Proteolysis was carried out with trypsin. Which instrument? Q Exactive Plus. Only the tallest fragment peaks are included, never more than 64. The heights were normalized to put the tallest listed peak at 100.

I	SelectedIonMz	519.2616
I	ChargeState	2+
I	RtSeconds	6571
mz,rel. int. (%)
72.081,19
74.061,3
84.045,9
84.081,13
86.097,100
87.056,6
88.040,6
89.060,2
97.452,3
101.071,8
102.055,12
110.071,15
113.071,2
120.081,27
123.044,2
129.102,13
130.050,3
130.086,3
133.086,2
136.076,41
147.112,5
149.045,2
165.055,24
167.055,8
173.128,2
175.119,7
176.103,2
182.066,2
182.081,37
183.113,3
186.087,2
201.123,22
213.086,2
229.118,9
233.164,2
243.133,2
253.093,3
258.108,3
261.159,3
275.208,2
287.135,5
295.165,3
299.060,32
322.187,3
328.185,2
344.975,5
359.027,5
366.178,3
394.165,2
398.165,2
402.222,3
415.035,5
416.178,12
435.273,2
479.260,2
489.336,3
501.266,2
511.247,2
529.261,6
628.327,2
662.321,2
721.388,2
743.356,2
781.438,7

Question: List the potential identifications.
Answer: {"TGQELVDLY": 0.99}

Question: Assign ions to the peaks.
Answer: [(72.08, "imm. V"), (74.06, "a1"), (84.05, "imm. E-H2O"), (86.10, "imm. L/I"), (88.04, "imm. D"), (101.07, "imm. Q"), (102.06, "imm. E"), (136.08, "imm. Y"), (182.08, "y1"), (186.09, "internal GQ"), (201.12, "internal DL-CO"), (229.12, "internal DL"), (243.13, "internal EL"), (258.11, "internal QE"), (287.14, "b3"), (295.17, "y2"), (328.19, "internal LVD"), (398.17, "b4-H2O"), (416.18, "b4"), (501.27, "a5"), (511.25, "b5-H2O"), (529.26, "b5"), (628.33, "b6"), (743.36, "b7")]

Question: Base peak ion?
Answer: The identity of the m/z 86.097 peak is imm. L/I: the immonium ion of leucine or isoleucine.